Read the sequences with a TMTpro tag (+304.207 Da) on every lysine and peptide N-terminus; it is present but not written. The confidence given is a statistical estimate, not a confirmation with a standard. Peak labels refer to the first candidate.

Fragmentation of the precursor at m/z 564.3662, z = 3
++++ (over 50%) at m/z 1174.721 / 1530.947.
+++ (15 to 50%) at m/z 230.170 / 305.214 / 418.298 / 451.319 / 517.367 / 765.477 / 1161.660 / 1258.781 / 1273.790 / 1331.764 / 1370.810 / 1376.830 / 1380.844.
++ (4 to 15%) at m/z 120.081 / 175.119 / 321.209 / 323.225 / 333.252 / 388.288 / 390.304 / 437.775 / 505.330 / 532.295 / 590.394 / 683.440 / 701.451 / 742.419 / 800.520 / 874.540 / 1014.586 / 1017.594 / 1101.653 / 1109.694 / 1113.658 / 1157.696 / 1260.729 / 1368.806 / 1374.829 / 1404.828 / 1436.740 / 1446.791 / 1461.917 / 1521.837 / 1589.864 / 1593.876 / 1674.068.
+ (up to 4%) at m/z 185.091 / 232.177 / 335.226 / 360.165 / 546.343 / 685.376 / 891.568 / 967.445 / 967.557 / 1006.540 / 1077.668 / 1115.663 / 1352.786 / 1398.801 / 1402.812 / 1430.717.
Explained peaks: 305.214 (cleaved tag), 390.304 (a(1)), 418.298 (b(1)), 437.775 (y(5)-NH3²⁺), 451.319 (y(1)), 517.367 (b(2)), 590.394 (y(2)-NH3), 683.440 (b(4)-H2O), 701.451 (b(4)), 800.520 (b(5)), 874.540 (y(5)-NH3), 891.568 (y(5)), 1077.668 (y(7)), 1157.696 (y(8)-NH3), 1174.721 (y(8)), 1273.790 (y(9))
Potential peptides: {"LVPSVNGIRK": 0.99}
Mods: only the fixed ones
Elemental formula: C64[13C]14H137N17[15N]4O19
Protein match: C-1-tetrahydrofolate synthase, cytoplasmic (Mthfd1, Q922D8)
Residues: 479-488
Protein's organism: Mus musculus
Observed mass: 1690.077 Da

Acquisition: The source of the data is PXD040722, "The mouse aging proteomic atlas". The material is from Mus musculus. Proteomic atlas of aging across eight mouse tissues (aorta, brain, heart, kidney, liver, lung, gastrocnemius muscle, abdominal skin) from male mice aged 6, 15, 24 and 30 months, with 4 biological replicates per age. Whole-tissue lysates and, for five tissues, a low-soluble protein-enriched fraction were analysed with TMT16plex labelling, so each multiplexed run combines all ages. Sample details: strain: C57BL/6J; genotype: wild type; mixed in run: ages 6, 15, 24 and 30 months. The enzyme used for digestion was trypsin. Measured on Orbitrap Fusion Lumos.